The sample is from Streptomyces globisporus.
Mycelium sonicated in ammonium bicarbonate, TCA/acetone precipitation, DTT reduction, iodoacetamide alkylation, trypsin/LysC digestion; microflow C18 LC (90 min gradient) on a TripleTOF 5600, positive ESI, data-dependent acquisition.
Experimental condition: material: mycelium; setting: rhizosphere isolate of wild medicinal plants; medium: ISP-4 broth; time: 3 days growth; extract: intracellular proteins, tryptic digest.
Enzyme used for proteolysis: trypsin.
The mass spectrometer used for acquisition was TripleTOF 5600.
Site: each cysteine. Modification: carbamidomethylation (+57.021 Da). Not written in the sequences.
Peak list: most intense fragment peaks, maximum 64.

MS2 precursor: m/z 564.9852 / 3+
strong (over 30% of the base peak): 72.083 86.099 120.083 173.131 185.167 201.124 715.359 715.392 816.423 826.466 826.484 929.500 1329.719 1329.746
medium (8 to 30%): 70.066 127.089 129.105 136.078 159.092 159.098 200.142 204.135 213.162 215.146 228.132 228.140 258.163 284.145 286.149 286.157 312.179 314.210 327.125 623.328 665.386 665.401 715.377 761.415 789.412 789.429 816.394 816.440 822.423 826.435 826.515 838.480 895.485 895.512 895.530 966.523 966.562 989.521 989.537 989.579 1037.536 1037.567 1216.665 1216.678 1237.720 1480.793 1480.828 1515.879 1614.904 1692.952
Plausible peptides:
  LVDQTVAAGATALLHGR	90%
Mods: none
Share of listed intensity explained: 19%
Observed mass: 1691.934 Da
Order not shown by the fragments: L1-V2, D3-Q4, T5-V6, A10-R17
Marked peaks: 72.083 -> imm. V | 86.099 -> imm. L/I | 185.167 -> a2 | 213.162 -> b2 | 838.480 -> y8 | 895.512 -> y9 | 966.562 -> y10 | 1037.567 -> y11 | 1237.720 -> y13 | 1480.793 -> y15 | 1692.952 -> p